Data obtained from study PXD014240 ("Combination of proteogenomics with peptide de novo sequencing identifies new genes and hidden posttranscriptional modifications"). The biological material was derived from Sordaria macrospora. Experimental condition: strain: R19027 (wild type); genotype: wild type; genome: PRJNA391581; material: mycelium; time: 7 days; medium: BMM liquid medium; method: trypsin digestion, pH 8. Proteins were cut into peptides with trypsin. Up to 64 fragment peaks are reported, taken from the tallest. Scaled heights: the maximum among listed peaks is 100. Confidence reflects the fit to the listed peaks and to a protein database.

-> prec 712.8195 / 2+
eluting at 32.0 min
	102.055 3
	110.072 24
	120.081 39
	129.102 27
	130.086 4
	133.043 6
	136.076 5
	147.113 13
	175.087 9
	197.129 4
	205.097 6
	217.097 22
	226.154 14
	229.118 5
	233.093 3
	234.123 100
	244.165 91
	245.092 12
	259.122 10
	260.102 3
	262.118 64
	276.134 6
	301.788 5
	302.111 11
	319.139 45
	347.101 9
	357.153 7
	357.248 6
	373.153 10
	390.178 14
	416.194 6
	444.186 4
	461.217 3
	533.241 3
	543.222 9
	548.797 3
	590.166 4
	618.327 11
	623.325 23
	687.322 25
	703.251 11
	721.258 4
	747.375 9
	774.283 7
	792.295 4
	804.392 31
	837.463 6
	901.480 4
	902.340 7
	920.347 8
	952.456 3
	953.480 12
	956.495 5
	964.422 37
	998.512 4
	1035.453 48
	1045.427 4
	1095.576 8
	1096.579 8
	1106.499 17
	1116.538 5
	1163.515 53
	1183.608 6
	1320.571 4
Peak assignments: 147.113 (y1), 244.165 (y2), 357.248 (y3), 618.327 (y5), 747.375 (y6), 804.392 (y7), 964.422 (y8), 1035.453 (y9), 1106.499 (y10), 1163.515 (y11), 262.118 (b2), 319.139 (b3), 390.178 (b4), 461.217 (b5), 129.102 (y1-H2O), 130.086 (y1-NH3), 226.154 (y2-H2O), 245.092 (b2-NH3), 302.111 (b3-NH3), 373.153 (b4-NH3), 444.186 (b5-NH3), 234.123 (a2), 205.097 (FG internal), 276.134 (FGA internal), 347.101 (C[Carbamidomethyl]GE internal), 102.055 (immonium E), 120.081 (immonium F), 133.043 (immonium C(cam))
Match: NFGAAC[Carbamidomethyl]GEC[Carbamidomethyl]TIPK [99%]
Modified residues: carbamidomethylation on C6 and carbamidomethylation on C9
Chemical formula: C59H93N17O20S2
Monoisotopic mass: 1423.6224 Da
Precursor mass error: +1.4 ppm
Explained intensity: 71%
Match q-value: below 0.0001
Specificity: one end was not made by the enzyme